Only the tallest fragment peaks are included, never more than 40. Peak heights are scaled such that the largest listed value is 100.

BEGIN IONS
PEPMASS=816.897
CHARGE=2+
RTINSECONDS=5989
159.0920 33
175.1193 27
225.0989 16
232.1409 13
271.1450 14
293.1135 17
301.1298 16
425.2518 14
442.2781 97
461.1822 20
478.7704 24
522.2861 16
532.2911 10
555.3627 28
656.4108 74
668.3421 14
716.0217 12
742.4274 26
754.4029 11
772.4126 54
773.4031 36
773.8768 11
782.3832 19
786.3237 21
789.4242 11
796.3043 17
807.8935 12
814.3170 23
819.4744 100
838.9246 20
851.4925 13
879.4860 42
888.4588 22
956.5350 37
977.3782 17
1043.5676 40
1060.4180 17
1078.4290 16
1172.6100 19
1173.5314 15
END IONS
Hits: {"[-17.0265]-QWYESHYTLPLGR": "very strong"}
Formula: C77H105N19O21; Theoretical neutral mass: 1631.7732 Da; Cleavages seen: 10 of 12; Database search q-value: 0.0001; Protein: 40S ribosomal protein S8 (RpS8, Q5UAN6); Precursor neutral mass: 1631.779 Da; Stretches of unproven order: Q1-W2, P10-L11
Fragment assignments: 819.4744 -> y(7), 442.2781 -> y(4), 656.4108 -> y(6), 1043.5676 -> y(9), 956.5350 -> y(8), 159.0920 -> W immonium, 555.3627 -> y(5), 175.1193 -> y(1), 478.7704 -> y(8)++, 814.3170 -> b(6), 786.3237 -> a(6), 461.1822 -> b(3), 1172.6100 -> y(10), 977.3782 -> b(7), 796.3043 -> b(6)-H2O, 293.1135 -> YE internal, 1060.4180 -> b(8)-H2O, 522.2861 -> y(9)++, 225.0989 -> SH internal, 1078.4290 -> b(8), 301.1298 -> HY internal, 668.3421 -> y(11)++, 425.2518 -> y(4)-NH3, 232.1409 -> y(2), 807.8935 -> parent-H2O++

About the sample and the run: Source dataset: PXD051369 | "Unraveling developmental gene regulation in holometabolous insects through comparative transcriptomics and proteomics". The origin of the sample is Bombyx mori. Sample conditions: material: whole animal; time: egg, freshly laid (white); stage: egg. The digest was prepared with trypsin. The peptide ions were fragmented by HCD; the mass spectrometer was Orbitrap Exploris 480.